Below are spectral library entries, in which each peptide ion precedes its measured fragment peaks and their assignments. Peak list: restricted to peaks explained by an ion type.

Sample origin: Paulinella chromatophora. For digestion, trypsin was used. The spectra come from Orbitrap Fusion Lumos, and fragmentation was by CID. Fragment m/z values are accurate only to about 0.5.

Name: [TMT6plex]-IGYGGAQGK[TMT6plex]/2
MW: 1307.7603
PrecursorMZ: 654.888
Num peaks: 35
315.27 24 a1
343.25 34 b1
376.23 10 y1
400.31 24 b2
401.28 2 b2 isotope
433.31 28 y2
434.16 4 y2 isotope
535.32 13 a3
544.27 3 y3-NH3
561.30 16 y3
562.29 3 y3 isotope
563.34 34 b3
564.35 4 b3 isotope
620.29 14 b4
621.26 3 b4 isotope
632.37 12 y4
633.31 4 y4 isotope
645.84 26 p-H2O^2+
677.32 8 b5
689.38 14 y5
690.33 3 y5 isotope
720.35 4 a6
746.36 51 y6
747.35 11 y6 isotope
748.28 15 b6
749.26 3 b6 isotope
848.46 3 a7
876.49 17 b7
877.59 4 b7 isotope
909.46 20 y7
910.52 4 y7 isotope
933.36 7 b8
934.46 3 b8 isotope
966.47 100 y8
967.55 32 y8 isotope
Posterior probability: 99%

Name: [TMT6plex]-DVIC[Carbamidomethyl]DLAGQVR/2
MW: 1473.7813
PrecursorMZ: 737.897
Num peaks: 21
345.18 34 b1
416.37 15 a2
444.19 18 b2
459.32 28 y4
530.26 18 y5
557.36 23 b3
643.37 100 y6
644.39 12 y6 isotope
728.76 35 p-H2O^2+
758.40 11 y7
832.26 94 b5
833.34 28 b5 isotope
918.39 32 y8
919.48 9 y8 isotope
945.37 18 b6
1016.40 41 b7
1031.43 30 y9
1130.50 23 y10
1201.66 14 b9
1300.61 35 b10
1301.69 6 b10 isotope
Posterior probability: 99%

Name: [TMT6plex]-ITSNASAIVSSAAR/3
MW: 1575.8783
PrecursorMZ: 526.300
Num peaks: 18
317.38 42 y3
352.15 13 y7^2+
404.32 69 y4
438.01 5 b7^2+
491.32 87 y5
492.43 30 y5 isotope
494.40 98 b8^2+
543.80 53 b9^2+
587.39 59 b10^2+
590.41 100 y6
627.35 8 b4-H2O
657.34 32 b12-H2O^2+
666.64 7 b12^2+
703.34 32 y7
803.52 7 b6
861.50 10 y9
874.42 48 b7
987.66 8 b8
Posterior probability: 99%

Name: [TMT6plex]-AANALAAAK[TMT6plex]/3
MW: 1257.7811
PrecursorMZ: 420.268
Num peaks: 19
295.26 14 y4^2+
335.76 23 b5^2+
371.37 84 b6^2+
376.30 47 y1
377.27 7 y1 isotope
406.89 100 b7^2+
414.38 37 p-H2O^3+
442.39 60 b8^2+
447.31 44 y2
448.22 7 y2 isotope
500.31 2 y3-H2O
518.33 23 y3
519.27 5 y3 isotope
557.35 8 b4
589.43 9 y4
590.43 1 y4 isotope
670.41 10 b5
671.47 2 b5 isotope
741.42 4 b6
Posterior probability: 99%